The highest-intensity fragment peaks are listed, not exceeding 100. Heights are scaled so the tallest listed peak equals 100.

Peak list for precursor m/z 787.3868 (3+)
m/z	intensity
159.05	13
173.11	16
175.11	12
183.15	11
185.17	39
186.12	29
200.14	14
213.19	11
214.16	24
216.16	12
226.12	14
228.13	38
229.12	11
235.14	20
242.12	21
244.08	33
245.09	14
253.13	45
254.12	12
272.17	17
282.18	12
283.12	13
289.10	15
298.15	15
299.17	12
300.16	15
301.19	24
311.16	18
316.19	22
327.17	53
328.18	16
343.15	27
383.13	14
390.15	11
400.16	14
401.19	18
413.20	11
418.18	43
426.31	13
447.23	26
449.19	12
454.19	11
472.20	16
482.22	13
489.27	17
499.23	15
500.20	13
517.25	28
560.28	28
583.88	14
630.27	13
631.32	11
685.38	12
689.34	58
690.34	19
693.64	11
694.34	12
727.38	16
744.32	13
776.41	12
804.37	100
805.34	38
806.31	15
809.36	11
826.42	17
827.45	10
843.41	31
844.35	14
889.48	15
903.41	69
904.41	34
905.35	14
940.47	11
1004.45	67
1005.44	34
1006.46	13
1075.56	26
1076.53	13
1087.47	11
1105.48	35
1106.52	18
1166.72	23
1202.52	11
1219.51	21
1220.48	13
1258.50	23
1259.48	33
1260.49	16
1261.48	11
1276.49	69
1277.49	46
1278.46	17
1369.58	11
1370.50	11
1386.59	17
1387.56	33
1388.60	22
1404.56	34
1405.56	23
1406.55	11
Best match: SSNEVLNVIQGNTTVDELMMR[Label:13C(6)15N(4)]
Est. probability: 99%
Other possibilities: none in contention
PTMs: a heavy SILAC label on R21
Chemical formula: C90[13C]6H164N24[15N]4O36S2
Calculated mass: 2359.1387 Da
Precursor mass error: -0.1 ppm
Explained intensity: 49%
Bond coverage: 19 of 20
Taxon: Homo sapiens
Identified fragments:
- y6, 804.37
- y7, 903.41
- y11, 1276.49
- y8, 1004.45
- y5, 689.34
- y11 isotope, 1277.49
- b4, 418.18
- y1, 185.17
- y6 isotope, 805.34
- y9, 1105.48
- y8 isotope, 1005.44
- y12, 1404.56
- y7 isotope, 904.41
- b8, 843.41
- b5, 517.25
- y4, 560.28
- y3, 447.23
- y12 isotope, 1405.56
- y2, 316.19
- y10, 1219.51
- y5 isotope, 690.34
- y9 isotope, 1106.52
- b8-NH3, 826.42
- b5-H2O, 499.23
- y2-H2O, 298.15
- b3, 289.10
- b4-H2O, 400.16
- b8 isotope, 844.35
- b6, 630.27
- b7, 744.32
- y10 isotope, 1220.48
- b2, 175.11
- a4, 390.15
- y14^2, 809.36
- y9-H2O, 1087.47
- b8-NH3 isotope, 827.45

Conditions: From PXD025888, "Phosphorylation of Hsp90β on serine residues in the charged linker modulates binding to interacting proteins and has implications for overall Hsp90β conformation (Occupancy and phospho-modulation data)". In terms of species, the sample is from Homo sapiens. Acquisition was done on Orbitrap Fusion. Fragment tolerance: 0.5 m/z.